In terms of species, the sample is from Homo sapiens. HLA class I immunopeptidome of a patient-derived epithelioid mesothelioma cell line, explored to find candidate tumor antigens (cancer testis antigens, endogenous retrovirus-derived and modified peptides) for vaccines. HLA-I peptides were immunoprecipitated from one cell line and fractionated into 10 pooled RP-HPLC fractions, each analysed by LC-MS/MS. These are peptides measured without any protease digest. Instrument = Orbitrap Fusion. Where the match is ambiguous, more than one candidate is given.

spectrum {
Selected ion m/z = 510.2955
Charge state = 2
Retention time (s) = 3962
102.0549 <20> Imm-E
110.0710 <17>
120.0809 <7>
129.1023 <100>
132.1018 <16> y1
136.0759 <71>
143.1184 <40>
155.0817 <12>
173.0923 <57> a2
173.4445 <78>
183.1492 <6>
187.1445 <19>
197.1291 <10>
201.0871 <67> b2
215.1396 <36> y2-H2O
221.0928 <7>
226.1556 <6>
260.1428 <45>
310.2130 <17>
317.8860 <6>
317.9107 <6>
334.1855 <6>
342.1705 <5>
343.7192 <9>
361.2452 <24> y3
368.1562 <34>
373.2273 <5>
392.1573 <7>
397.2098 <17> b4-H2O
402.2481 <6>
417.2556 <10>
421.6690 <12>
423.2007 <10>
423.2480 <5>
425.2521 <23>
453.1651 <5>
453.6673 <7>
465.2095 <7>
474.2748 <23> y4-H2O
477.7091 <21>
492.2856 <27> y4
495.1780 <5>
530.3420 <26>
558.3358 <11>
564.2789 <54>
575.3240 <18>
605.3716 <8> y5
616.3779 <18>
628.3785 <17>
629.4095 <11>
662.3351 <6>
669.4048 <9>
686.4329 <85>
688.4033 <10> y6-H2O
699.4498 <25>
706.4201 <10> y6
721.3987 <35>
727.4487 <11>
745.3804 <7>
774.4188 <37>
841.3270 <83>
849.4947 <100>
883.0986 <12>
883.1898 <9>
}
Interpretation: AELTIMKTL
Conf.: almost certain
PTMs: none; Elemental formula: C45H82N10O14S; Precursor error: +3.1 ppm; Share of listed intensity explained: 21%; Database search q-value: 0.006; Protein match: CLIP-associating protein 1 (CLASP1, Q7Z460); Residues: 1385-1393; Precursor neutral mass: 1018.576 Da